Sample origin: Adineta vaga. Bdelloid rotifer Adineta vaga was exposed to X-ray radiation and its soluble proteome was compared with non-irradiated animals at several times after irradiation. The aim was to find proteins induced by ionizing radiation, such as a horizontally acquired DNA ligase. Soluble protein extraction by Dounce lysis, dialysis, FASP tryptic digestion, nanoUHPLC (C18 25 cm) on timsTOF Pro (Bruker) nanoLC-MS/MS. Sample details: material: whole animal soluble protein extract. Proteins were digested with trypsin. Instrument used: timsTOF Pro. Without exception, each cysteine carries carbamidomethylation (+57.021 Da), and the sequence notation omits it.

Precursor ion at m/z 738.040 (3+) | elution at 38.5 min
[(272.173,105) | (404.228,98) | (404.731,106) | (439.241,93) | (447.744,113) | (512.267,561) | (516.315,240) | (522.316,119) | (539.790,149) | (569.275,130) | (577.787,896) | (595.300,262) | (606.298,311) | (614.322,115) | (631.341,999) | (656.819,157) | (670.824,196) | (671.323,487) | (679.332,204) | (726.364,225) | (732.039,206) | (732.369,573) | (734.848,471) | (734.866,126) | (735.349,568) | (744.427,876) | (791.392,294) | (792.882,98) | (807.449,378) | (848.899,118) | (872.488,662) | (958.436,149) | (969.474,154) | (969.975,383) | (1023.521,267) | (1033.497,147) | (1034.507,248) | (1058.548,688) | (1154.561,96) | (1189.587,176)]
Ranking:
* KKHQDAVSEMGEQIDQLQK [0.99]
Intensity explained: 79%
Order taken from the database: K1-Q4, D5-V7, Q16-L17
Identified fragments: b7 2+ at 404.228 | b8 2+ at 447.744 | b9 2+ at 512.267 | y4 at 516.315 | b4 at 522.316 | b10-NH3 2+ at 569.275 | b10 2+ at 577.787 | y10 2+ at 595.300 | b11 2+ at 606.298 | y5-NH3 at 614.322 | y5 at 631.341 | b12 2+ at 670.824 | p-H2O 3+ at 732.039 | p-NH3 3+ at 732.369 | b13 2+ at 734.848 | b13 2+ isotope at 735.349 | y6 at 744.427 | b14 2+ at 791.392 | b7 at 807.449 | b15 2+ at 848.899 | y7 at 872.488 | b17 2+ at 969.474 | b9 at 1023.521 | b18 2+ at 1033.497 | y9 at 1058.548 | b10 at 1154.561 | y10 at 1189.587